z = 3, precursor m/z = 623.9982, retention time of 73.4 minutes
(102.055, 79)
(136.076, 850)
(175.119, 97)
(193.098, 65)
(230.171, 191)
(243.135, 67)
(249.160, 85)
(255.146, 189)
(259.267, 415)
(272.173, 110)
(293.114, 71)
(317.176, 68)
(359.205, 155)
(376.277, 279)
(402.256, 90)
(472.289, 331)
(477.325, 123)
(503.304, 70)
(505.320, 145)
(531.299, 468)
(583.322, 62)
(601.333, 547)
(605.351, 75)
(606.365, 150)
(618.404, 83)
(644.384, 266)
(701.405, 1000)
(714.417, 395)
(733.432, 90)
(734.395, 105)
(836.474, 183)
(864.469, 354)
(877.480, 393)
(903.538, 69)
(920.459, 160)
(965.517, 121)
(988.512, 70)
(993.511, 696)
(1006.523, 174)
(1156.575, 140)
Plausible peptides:
  [+229.1629]-TAELGYEYIELSPR (very high)
Mods: a TMT 6/10/11-plex tag on the N-terminus; Elemental formula: C82[13C]4H133N18[15N]O27; Calculated monoisotopic mass: 1868.9723 Da; Bonds covered: 12 of 13; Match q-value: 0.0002
Peaks accounted for: 175.119 (y1), 272.173 (y2), 359.205 (y3), 472.289 (y4), 601.333 (y5), 714.417 (y6), 877.480 (y7), 1006.523 (y8), 402.256 (b2), 531.299 (b3), 644.384 (b4), 701.405 (b5), 864.469 (b6), 993.511 (b7), 1156.575 (b8), 255.146 (y2-17), 583.322 (y5-18), 988.512 (y8-18), 503.304 (a3), 836.474 (a6), 965.517 (a7), 243.135 (int(EL)), 293.114 (int(YE)), 102.055 (immonium E), 136.076 (immonium Y), 230.171 (cleaved tag)

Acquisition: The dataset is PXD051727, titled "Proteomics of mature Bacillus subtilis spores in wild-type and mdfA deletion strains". This sample is of Bacillus subtilis PY79 origin. Conditions of this sample: strain: PY79; material: mature spores; extract: high pH reversed-phase peptide fraction; fraction: 2. The peptides come from proteins digested with trypsin. Acquired on Orbitrap Fusion.